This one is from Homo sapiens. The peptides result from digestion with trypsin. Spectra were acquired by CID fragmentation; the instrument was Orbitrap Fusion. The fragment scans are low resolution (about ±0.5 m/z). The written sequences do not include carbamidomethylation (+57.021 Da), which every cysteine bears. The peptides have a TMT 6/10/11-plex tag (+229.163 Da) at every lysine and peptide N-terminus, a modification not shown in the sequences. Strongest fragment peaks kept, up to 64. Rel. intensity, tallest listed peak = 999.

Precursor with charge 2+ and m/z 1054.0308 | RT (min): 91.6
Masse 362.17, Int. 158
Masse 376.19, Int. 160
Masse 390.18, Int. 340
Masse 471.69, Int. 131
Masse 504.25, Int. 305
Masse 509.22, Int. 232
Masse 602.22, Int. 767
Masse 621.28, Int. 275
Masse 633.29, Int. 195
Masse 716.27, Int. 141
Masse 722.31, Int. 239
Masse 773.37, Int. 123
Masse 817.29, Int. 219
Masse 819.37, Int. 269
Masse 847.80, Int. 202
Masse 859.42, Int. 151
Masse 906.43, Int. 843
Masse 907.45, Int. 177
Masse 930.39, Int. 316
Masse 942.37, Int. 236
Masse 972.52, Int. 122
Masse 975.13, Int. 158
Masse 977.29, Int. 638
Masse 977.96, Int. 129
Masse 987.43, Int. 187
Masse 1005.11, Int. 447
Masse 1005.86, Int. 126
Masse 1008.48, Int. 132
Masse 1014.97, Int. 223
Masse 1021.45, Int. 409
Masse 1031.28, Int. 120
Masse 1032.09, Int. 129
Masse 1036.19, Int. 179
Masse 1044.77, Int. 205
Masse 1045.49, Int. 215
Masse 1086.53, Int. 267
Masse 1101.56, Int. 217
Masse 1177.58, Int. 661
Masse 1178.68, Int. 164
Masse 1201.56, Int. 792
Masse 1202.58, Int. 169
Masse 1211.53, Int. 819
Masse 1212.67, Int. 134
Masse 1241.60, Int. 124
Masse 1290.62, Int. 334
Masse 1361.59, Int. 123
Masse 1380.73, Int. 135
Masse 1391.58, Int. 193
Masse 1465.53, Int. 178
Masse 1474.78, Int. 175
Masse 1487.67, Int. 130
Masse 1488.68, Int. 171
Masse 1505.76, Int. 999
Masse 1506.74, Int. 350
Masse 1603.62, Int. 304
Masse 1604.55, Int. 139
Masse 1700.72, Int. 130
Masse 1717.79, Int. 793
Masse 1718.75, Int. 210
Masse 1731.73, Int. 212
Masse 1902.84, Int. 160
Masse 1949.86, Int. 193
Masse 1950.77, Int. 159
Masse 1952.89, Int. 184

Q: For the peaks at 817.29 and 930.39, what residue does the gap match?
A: Measured gap 113.10 versus residue mass 113.08: a match to leucine or isoleucine (L/I).

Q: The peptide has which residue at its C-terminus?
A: K, that is, lysine.

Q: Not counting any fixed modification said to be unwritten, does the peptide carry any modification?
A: No.

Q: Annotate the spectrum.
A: 376.19 (y1 +K), 504.25 (y2 +Q), 633.29 (y3 +E), 906.43 (y5 +CI), 1021.45 (y6 +D), 1177.58 (y8 +GV), 1290.62 (y9 +L), 1391.58 (y10 +T), 1505.76 (y11 +N), 1717.79 (y13 +PD), 859.42 (y13^2), 390.18 (b1 +C), 602.22 (b3 +PD), 716.27 (b4 +N), 817.29 (b5 +T), 930.39 (b6 +L), 987.43 (b7 +G), 1086.53 (b8 +V), 1201.56 (b9 +D), 1361.59 (b10 +C), 1603.62 (b12 +IE), 1731.73 (b13 +Q), 1487.67 (y11-18), 1488.68 (y11-17), 1700.72 (y13-17), 362.17 (a1), 1044.77 (precursor-18^2), 907.45 (y5+i), 1178.68 (y8+i), 1202.58 (b9+i), 1506.74 (y11+i), 1604.55 (b12+i), 1718.75 (y13+i)

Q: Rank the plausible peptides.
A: CPDNTLGVDCIEQK 0.99

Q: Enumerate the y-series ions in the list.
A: y1, y2, y3, y5, y6, y8, y9, y10, y11 and y13.

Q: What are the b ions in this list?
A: b1, b3, b4, b5, b6, b7, b8, b9, b10, b12 and b13.